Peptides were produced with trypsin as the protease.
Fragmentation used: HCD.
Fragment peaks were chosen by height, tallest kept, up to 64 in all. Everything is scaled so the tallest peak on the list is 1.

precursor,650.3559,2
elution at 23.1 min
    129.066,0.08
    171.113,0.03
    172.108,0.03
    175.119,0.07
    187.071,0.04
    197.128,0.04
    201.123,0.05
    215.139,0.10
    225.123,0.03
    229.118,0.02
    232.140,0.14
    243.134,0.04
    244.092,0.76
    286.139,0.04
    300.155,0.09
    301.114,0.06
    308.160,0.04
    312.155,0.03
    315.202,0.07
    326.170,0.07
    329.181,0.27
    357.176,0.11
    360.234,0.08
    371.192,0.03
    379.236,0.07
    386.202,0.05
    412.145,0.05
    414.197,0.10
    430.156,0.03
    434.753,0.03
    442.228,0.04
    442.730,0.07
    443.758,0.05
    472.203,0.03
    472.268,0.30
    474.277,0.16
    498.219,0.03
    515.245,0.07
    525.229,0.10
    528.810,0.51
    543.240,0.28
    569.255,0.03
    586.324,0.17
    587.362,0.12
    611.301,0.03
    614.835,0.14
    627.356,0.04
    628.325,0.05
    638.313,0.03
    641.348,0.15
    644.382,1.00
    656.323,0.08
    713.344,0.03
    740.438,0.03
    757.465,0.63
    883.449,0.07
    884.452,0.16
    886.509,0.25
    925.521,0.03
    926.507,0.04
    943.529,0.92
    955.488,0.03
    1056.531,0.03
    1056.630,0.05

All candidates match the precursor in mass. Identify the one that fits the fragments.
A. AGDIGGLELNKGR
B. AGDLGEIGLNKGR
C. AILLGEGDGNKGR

The answer is B, AGDLGEIGLNKGR. Matching the b and y ions to the spectrum gives 18 for A, 22 for B and 5 for C.

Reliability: secure, 99%
Peak identities: y6 = 644.382, y9 = 943.529, b3 = 244.092, y7 = 757.465, y10²⁺ = 528.810, y9²⁺ = 472.268, b6 = 543.240, a4 = 329.181, y8 = 886.509, y11²⁺ = 586.324, y4 = 474.277, prec-H2O²⁺ = 641.348, y12²⁺ = 614.835, y2 = 232.140, y5 = 587.362, b4 = 357.176, b5 = 414.197, internal EI-CO = 215.139, b6-H2O = 525.229, internal LGE = 300.155, b2 = 129.066, y3 = 360.234, b7 = 656.323, y7²⁺ = 379.236, y1 = 175.119, a6 = 515.245, y8²⁺ = 443.758, internal DL-CO = 201.123, a5 = 386.202, a7 = 628.325, internal EI = 243.134, internal GDL = 286.139, y6-NH3 = 627.356, internal GE = 187.071, y9-NH3 = 926.507, b8 = 713.344, y8-H2O²⁺ = 434.753, y9-H2O = 925.521, b7-H2O = 638.313, internal EI-H2O = 225.123, internal LG = 171.113, y7-NH3 = 740.438, internal DL = 229.118